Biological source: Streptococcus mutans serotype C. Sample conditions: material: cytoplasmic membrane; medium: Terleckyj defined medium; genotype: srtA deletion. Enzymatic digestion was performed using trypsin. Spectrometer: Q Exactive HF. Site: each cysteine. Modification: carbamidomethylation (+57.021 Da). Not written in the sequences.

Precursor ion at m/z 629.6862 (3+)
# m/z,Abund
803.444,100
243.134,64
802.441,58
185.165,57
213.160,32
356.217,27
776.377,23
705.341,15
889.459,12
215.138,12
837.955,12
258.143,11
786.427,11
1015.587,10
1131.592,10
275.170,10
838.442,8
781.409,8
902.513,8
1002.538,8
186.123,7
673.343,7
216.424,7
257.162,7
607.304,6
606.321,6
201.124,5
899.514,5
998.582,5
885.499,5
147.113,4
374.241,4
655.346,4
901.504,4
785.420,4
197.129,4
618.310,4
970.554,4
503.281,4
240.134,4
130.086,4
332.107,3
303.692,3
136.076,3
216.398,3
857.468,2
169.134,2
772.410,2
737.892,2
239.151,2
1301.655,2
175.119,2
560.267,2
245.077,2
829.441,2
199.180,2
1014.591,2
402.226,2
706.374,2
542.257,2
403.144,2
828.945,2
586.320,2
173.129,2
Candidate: IVLSGTGKELLASDEVQK
Confidence in the match: secure, 99%
Modifications: none | Molecular formula: C82H143N21O29 | Mass error: +0.4 ppm | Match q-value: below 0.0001 | Precursor neutral mass: 1886.037 Da | Stretches of unproven order: I1-V2, G5-K8
Peak assignments: 147.113 is y1, 275.170 is y2, 374.241 is y3, 503.281 is y4, 618.310 is y5, 705.341 is y6, 776.377 is y7, 889.459 is y8, 1002.538 is y9, 1131.592 is y10, 737.892 is y14++, 781.409 is y15++, 837.955 is y16++, 213.160 is b2, 885.499 is b9, 998.582 is b10, 130.086 is y1-NH3, 257.162 is y2-H2O, 258.143 is y2-NH3, 772.410 is y15-H2O++, 828.945 is y16-H2O++, 829.441 is y16-NH3++, 185.165 is a2, 332.107 is SDE internal, 403.144 is ASDE internal
Likely also present: LELVPVTTQTR, charge 2, m/z 628.86; its peaks: 175.119 is y1, 243.134 is b2, 356.217 is b3, 606.321 is y5, 802.441 is y7, 901.504 is y8, 1014.591 is y9